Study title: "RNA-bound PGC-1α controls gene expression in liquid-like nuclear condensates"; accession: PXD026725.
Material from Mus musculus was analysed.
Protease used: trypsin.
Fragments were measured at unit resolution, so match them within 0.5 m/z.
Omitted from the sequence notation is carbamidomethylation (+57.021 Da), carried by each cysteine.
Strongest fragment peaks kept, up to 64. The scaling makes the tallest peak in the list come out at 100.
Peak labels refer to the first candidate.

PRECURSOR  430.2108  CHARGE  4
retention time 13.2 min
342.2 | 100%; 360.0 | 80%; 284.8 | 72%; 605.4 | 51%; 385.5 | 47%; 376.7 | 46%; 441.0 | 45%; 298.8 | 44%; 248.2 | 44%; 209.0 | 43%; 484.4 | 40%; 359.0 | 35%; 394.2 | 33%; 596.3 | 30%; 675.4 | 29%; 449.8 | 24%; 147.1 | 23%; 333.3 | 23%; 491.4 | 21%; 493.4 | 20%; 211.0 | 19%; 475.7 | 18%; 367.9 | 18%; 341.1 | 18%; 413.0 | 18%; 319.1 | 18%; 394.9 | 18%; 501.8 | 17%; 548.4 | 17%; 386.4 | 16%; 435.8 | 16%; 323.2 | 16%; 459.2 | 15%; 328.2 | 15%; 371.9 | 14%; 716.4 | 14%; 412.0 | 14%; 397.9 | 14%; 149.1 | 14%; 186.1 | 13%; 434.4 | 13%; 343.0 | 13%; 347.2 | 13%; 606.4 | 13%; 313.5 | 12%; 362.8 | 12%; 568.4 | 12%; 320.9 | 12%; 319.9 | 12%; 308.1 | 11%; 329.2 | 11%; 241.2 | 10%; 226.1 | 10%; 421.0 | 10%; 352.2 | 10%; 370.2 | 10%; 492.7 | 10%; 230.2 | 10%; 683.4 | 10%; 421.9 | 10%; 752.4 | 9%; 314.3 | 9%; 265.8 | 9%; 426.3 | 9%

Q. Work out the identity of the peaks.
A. 147.1: y1, 186.1: a2, 230.2: y2-H2O or b5++, 248.2: y2, 298.8: b6++, 342.2: b7++, 347.2: y3, 434.4: y4, 441.0: b9-H2O++, 449.8: b9++ or y14+++, 459.2: b5, 484.4: b10-H2O++, 491.4: y5, 493.4: b10++, 548.4: y6, 568.4: a6, 596.3: b6, 605.4: y7, 606.4: y7 isotope, 683.4: b7, 716.4: y8-NH3, 752.4: b8-H2O

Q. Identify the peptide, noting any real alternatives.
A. GRASSHSSQSQGGGSVTK 99%

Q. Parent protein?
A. Prelamin-A/C (Lmna, P48678), residues 400 to 417.

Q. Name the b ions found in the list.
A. b5, b6, b7 and b10.

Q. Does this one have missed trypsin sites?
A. Missed cleavage count: 1; located after R2.